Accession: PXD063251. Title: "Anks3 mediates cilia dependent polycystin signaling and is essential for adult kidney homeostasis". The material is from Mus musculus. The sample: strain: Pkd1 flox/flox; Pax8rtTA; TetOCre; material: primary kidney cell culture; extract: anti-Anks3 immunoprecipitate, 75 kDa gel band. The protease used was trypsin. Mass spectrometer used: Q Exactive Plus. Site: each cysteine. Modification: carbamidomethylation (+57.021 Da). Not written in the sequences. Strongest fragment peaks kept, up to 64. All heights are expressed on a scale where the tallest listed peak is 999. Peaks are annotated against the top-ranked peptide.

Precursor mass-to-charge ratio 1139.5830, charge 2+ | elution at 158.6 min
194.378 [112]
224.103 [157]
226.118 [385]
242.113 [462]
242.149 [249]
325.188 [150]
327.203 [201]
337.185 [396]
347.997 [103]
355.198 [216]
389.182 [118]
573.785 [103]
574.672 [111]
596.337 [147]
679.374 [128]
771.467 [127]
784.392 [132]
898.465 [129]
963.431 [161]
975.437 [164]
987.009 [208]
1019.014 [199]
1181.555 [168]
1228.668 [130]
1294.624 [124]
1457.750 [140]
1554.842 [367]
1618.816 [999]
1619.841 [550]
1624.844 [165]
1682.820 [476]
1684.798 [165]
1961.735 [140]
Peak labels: 975.44 [y(7)]; 1682.82 [y(14)]; 898.47 [y(15)^2]; 1019.01 [y(18)^2]; 242.15 [b(2)]; 596.34 [b(6)]; 1181.56 [y(10)-64]; 784.39 [y(13)-18^2]; 1618.82 [y(14)-64]; 987.01 [y(18)-64^2]
Possible identities:
1) LQPGSLPQVLAQATEM[Oxidation]LYM[Oxidation]R 60%
2) other 40%